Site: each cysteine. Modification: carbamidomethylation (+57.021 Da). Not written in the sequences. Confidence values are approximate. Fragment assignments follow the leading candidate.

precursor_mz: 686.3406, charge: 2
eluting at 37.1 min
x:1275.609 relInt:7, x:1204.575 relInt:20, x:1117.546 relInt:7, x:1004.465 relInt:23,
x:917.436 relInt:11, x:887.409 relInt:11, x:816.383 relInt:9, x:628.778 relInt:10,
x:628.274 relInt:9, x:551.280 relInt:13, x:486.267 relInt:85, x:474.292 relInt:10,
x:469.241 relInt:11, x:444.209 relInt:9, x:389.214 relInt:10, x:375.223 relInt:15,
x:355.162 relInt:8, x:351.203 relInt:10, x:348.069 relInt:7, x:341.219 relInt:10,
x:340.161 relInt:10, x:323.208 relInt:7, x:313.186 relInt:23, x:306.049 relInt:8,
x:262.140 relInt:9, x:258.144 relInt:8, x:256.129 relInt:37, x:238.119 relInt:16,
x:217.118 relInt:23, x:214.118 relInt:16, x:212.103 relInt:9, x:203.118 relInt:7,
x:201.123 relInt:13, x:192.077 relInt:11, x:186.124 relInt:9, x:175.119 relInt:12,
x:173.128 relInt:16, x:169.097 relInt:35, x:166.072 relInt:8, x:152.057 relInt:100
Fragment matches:
- 173.128: a2
- 201.123: b2
- 217.118: y2
- 444.209: b4
Peptide: LSQDKPTQEQTP
Confidence: probable
Close rivals: none in contention
Modified residues: none
Elemental formula: C57H94N16O23
Bonds covered: 3 of 11
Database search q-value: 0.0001
Protein match: Rrf2 family protein (SPO3722, Q5LM42)
Residues: 161-172
Taxon: Ruegeria pomeroyi
Measured neutral mass: 1370.667 Da
Residues the ladder does not order: L1-S2, Q3-D4, K5-Q10, T11-P12

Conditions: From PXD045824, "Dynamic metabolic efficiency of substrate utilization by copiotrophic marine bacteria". The study covers Alteromonas macleodii and Ruegeria pomeroyi DSS-3. Sample details: strain: DSS-3; material: cells; medium: glucose + acetate. The proteins underwent trypsin digestion. These spectra were measured on Orbitrap Fusion.